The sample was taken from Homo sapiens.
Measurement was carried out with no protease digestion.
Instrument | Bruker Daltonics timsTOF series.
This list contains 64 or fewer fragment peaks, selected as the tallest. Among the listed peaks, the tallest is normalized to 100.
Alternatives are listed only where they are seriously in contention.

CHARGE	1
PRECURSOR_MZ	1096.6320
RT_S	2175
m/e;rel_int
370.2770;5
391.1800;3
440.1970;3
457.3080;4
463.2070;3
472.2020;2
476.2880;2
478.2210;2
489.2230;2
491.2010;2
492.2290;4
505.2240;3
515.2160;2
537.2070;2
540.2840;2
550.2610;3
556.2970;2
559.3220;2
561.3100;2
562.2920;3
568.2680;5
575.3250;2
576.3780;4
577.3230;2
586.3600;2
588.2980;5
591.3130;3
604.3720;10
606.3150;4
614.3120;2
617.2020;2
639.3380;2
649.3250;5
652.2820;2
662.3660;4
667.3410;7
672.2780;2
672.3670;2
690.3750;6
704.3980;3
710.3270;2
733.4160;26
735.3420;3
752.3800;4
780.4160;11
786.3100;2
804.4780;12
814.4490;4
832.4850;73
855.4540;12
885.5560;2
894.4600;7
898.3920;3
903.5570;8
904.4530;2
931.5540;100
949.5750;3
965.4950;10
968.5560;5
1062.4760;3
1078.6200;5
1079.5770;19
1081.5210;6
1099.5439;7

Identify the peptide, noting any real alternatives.
* KIKSFEVVF	99%

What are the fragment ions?
b3 at 370.2770; b4 at 457.3080; int SFEV at 463.2070; int IKSF at 476.2880; a5 at 576.3780; b5-18 at 586.3600; b5 at 604.3720; b6 at 733.4160; a7 at 804.4780; b7 at 832.4850; y7 at 855.4540; a8 at 903.5570; b8 at 931.5540; parent-18 at 1078.6200

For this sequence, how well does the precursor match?
m/z calculated: 1096.6401. Resulting error: -7.4 ppm.